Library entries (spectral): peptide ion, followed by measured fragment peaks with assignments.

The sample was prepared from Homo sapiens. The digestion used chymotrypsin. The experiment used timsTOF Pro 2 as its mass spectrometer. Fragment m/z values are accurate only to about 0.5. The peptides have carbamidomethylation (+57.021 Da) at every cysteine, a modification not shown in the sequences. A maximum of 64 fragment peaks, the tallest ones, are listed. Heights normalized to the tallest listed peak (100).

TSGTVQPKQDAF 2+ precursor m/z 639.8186
247.14:4%;
303.16:6%;
329.18:11% <b4-H2O>;
347.19:13% <b4>;
354.24:5%;
380.17:5%;
386.23:8%;
400.25:6%;
410.23:9%;
428.24:12% <b5-H2O>;
429.24:5%;
441.27:4%;
446.25:11% <b5>;
455.25:4%;
469.27:8%;
502.75:5%;
513.29:6%;
521.78:9% <b10^2>;
522.29:7%;
523.28:11%;
531.29:7%;
539.29:10%;
539.80:5%;
540.30:24%;
542.32:5%;
543.31:7%;
546.31:5%;
548.81:6%;
549.30:6%;
550.32:5%;
556.30:19% <b6-H2O>;
557.30:10%;
558.33:4%;
564.73:5%;
571.28:7%;
574.30:26% <b6>;
575.31:17%;
606.82:5%;
608.31:5%;
608.32:6% <y5>;
609.32:8%;
610.73:5%;
630.83:8% <prec-H2O^2>;
631.33:4%;
631.83:13%;
632.33:10%;
632.34:6%;
668.35:7%;
687.37:5% <y6-H2O>;
705.37:100% <y6>;
706.37:22% <y6 isotope>;
798.39:5%;
815.41:15% <y7-H2O>;
816.40:22% <y7-NH3>;
817.40:9% <y7-NH3 isotope>;
833.42:29% <y7>;
834.42:13% <y7 isotope>;
854.43:4%;
893.47:5%;
932.49:11% <y8>;
933.49:11%;
1033.52:6% <y9>;
1042.51:5% <b10>;
1113.54:4% <b11>
Match probability: 0.99

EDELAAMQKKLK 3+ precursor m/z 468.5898
286.89:17%;
309.26:18%;
314.72:96%;
315.23:17% <b6^2>;
315.73:30%;
325.25:23%;
327.27:17%;
327.29:15%;
412.91:23%;
424.21:20%;
424.32:61%;
429.81:25%;
432.29:39%;
442.33:16%;
442.93:19%;
445.93:20%;
451.29:18%;
462.60:29%;
497.26:48%;
499.32:23% <y4-NH3>;
508.33:67%;
513.32:14%;
516.84:15%;
518.25:15%;
531.35:26%;
532.36:18%;
536.28:15%;
541.76:19%;
549.26:19%;
555.87:24%;
566.28:48%;
566.33:16%;
569.86:38%;
570.36:26%;
572.33:25%;
572.35:42%;
572.83:71% <b10^2>;
572.85:18%;
573.33:40%;
580.87:94%;
581.33:21%;
581.34:16%;
581.37:29%;
584.29:40%;
585.28:18%;
585.82:47%;
586.32:15%;
590.32:42%;
619.33:23%;
627.87:20%;
628.40:100%;
628.84:22%;
629.41:69%;
636.87:29%;
637.37:17%;
651.39:18%;
664.28:19%;
685.42:54%;
738.31:20%;
756.33:33%;
757.33:22%;
773.47:44%;
999.48:17%;
1016.59:16% <b9>
Match probability: 0.90

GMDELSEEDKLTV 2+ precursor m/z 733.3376
304.13:26% <b3>;
358.19:18%;
405.18:13% <a4>;
414.26:13%;
433.17:38% <b4>;
460.34:13% <y4>;
470.25:9%;
500.24:10%;
501.23:11%;
502.24:10%;
503.27:9%;
508.29:11%;
515.29:10%;
518.26:30% <a5>;
528.23:11% <b5-H2O>;
531.25:9%;
546.24:36% <b5>;
547.25:9% <b5 isotope>;
566.28:9%;
575.37:11% <y5>;
587.33:12%;
610.30:9%;
611.30:13%;
612.27:12%;
618.27:9%;
622.31:11%;
624.29:12%;
633.38:9% <b6>;
656.84:9%;
656.90:9%;
657.04:10%;
665.20:9%;
665.81:27%;
671.69:10%;
672.02:10%;
674.82:51% <b12^2>;
675.32:13%;
685.41:9%;
700.36:8%;
700.40:41%;
700.73:55%;
701.06:21%;
701.41:9%;
701.73:12%;
702.35:29%;
704.39:25% <y6>;
705.40:9% <y6 isotope>;
716.36:9%;
724.35:18% <prec-H2O^2>;
724.86:9%;
725.35:13%;
727.05:27%;
727.38:19%;
727.73:13%;
771.40:9%;
803.38:39%;
833.43:25% <y7>;
912.16:11%;
920.45:100% <y8>;
921.46:10% <y8 isotope>;
1033.53:29% <y9>;
1041.46:9%;
1247.52:18% <b11>;
1277.58:13% <y11>
Match probability: 0.99